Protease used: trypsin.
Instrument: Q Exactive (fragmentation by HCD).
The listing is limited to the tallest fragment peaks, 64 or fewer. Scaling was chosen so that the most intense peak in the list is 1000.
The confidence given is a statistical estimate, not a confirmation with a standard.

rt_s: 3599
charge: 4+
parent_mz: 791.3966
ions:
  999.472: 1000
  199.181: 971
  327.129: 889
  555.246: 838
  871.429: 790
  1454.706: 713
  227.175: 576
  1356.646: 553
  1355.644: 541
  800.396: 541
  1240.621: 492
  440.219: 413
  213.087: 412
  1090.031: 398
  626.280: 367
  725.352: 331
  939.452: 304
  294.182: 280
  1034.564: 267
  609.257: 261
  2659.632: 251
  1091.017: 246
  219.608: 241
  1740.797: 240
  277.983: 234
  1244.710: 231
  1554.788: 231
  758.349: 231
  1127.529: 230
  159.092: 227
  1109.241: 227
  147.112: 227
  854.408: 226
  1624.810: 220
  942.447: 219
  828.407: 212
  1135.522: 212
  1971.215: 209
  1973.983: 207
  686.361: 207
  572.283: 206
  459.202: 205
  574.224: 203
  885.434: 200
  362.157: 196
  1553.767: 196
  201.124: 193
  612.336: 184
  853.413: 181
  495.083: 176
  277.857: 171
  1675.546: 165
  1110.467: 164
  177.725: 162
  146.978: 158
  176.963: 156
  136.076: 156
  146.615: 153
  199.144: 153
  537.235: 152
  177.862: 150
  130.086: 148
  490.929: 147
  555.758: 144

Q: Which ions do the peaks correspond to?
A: [(147.11, "y1"), (294.18, "y2"), (828.41, "y6"), (885.43, "y7"), (942.45, "y8"), (999.47, "y9"), (1127.53, "y10"), (1240.62, "y11"), (1355.64, "y12"), (1454.71, "y13"), (1553.77, "y14"), (1624.81, "y15"), (1090.03, "y20^2"), (227.18, "b2"), (686.36, "b6"), (800.40, "b7"), (871.43, "b8"), (130.09, "y1-NH3"), (555.76, "y10-NH3^2"), (853.41, "b8-H2O"), (854.41, "b8-NH3"), (199.18, "a2"), (199.14, "internal VV"), (213.09, "internal PD"), (327.13, "internal PDN"), (459.20, "internal SWNA"), (555.25, "internal PDNLD"), (626.28, "internal PDNLDA"), (136.08, "imm Y"), (159.09, "imm W"), (1356.65, "y12 isotope")]

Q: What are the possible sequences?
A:
  LIADSWNAIPDNLDAVVDLQGGGHSYFFK (confident)

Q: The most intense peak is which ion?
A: The annotation at m/z 999.472 is y9, which stands for the last 9 residues (GGGHSYFFK), charge 1+.

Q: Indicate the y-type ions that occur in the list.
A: y1, y2, y6, y7, y8, y9, y10, y11, y12, y13, y14, y15 and y20.